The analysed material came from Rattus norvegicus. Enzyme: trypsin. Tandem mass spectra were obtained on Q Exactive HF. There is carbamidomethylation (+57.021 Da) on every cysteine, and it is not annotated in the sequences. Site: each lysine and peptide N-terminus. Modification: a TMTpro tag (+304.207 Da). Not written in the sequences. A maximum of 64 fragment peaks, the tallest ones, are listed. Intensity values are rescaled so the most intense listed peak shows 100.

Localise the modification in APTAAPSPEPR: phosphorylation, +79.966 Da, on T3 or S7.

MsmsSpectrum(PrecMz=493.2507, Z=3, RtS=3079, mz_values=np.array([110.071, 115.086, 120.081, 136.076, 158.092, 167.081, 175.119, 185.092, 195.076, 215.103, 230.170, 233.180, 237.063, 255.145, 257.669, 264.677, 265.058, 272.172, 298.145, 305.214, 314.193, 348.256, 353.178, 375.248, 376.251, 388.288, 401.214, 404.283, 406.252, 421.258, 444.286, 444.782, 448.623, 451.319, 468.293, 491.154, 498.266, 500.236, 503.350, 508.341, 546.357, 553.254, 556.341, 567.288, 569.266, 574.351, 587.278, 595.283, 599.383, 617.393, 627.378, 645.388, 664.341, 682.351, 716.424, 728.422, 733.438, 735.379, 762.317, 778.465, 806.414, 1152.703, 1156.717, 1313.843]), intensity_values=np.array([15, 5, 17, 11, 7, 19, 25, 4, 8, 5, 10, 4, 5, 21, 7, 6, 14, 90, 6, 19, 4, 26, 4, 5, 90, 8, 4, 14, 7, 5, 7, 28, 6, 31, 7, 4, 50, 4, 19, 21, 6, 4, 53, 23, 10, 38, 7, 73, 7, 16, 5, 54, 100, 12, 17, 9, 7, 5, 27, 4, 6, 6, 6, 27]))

With the modification at S7, the peptide reads APTAAPS[Phospho]PEPR. The observation of b3 at 574.351, b4 at 645.388 and y6 at 762.317 is consistent with S7 and inconsistent with T3.

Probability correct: 0.99
Marked peaks: y1-NH3 158.092, y1 175.119, internal PS[Phospho]-CO 237.063, y2-NH3 255.145, internal PS[Phospho] 265.058, y2 272.172, tag ion 305.214, a1 348.256, b1 376.251, y3 401.214, internal PS[Phospho]PE 491.154, y4 498.266, a3 546.357, b3-H2O 556.341, y5-H3PO4 567.288, b3 574.351, a4 617.393, b4-H2O 627.378, b4 645.388, y6-H3PO4 664.341, b5 716.424, y7-H3PO4 735.379, y6 762.317, y8-H3PO4 806.414